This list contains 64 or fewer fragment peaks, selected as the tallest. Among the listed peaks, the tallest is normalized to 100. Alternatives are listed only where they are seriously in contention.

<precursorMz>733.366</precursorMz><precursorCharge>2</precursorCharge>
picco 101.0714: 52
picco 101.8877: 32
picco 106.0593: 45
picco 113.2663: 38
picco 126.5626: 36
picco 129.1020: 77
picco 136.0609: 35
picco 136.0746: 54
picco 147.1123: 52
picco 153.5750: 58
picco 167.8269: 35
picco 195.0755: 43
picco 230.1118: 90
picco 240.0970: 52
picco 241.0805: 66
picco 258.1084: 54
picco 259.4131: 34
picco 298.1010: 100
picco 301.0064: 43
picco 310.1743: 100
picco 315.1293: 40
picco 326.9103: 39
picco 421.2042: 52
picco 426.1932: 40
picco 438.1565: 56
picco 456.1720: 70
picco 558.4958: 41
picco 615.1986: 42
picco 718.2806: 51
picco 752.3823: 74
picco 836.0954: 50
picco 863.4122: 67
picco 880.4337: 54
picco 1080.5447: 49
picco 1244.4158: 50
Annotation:
a1: 101.0714
y1-H2O: 129.1020
Y immonium: 136.0746
y1: 147.1123
a2: 230.1118
b2-H2O: 240.0970
b2-NH3: 241.0805
b2: 258.1084
b3-NH3: 298.1010
y2: 310.1743
b3: 315.1293
y3-NH3: 421.2042
b5-NH3: 456.1720
y7: 752.3823
y8-NH3: 863.4122
Suggested sequence: QEGASLQGSVAQYK (confidence 90%)
Elemental formula: C62H100N18O23
Backbone bonds with an ion: 5 of 13
Protein match: Uncharacterized protein (NITMOv2_2039, A0A0K2GBX7)
Protein positions: 117-130
Protein's organism: Nitrospira moscoviensis

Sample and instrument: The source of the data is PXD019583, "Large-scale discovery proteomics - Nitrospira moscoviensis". This sample is of Nitrospira moscoviensis origin. Sample conditions: run type: fraction series; strain: M-1; genome: NZ_CP011801.1; material: cells; medium: NOB mineral salts medium with nitrite; setting: membrane bioreactor, steady state; extract: soluble protein fraction, high pH reversed-phase fractionated; fraction: high pH fraction 2. The digesting enzyme was trypsin. Measured on Q Exactive.